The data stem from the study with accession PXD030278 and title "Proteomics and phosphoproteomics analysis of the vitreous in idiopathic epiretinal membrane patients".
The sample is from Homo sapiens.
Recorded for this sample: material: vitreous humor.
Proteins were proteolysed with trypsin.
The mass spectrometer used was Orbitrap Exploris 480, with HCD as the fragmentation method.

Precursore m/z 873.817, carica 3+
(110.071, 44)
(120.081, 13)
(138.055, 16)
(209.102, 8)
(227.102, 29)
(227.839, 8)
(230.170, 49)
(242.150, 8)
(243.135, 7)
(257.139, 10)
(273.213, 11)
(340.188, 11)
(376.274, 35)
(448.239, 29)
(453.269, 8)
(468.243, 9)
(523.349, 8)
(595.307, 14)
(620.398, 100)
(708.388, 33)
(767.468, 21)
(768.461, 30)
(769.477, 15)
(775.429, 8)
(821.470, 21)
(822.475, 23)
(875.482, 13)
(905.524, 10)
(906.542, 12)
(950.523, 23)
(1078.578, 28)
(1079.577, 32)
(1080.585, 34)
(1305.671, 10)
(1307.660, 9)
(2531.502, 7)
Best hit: [+229.1629]-W[+31.9898]FLLEQPEIQVAHFPFK[+229.1629] (confidence 90%)
Mods: a TMT 6/10/11-plex tag on the N-terminus, dioxidation on W1 and a TMT 6/10/11-plex tag on K17 | Elemental formula: C122[13C]8H189N25[15N]2O30 | Share of listed intensity explained: 74% | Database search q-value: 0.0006 | Protein: Alpha-2-antiplasmin (SERPINF2, P08697) | Protein positions: 277-293 | Observed mass: 2618.429 Da | Order not shown by the fragments: P7-H13
Identified fragments: {"Imm-H": 110.071, "Imm-F": 120.081, "int. AH": 209.102, "int. PE": 227.102, "cleaved tag": 230.170, "int. IQ": 242.150, "int. LE": 243.135, "int. PEI": 340.188, "y1": 376.274, "b1": 448.239, "int. LEQP": 468.243, "y2": 523.349, "b2": 595.307, "y3": 620.398, "b3": 708.388, "y4": 767.468, "b4": 821.470, "b5": 950.523, "b6": 1078.578, "b6 isotope": 1079.577, "b6 2nd isotope": 1080.585}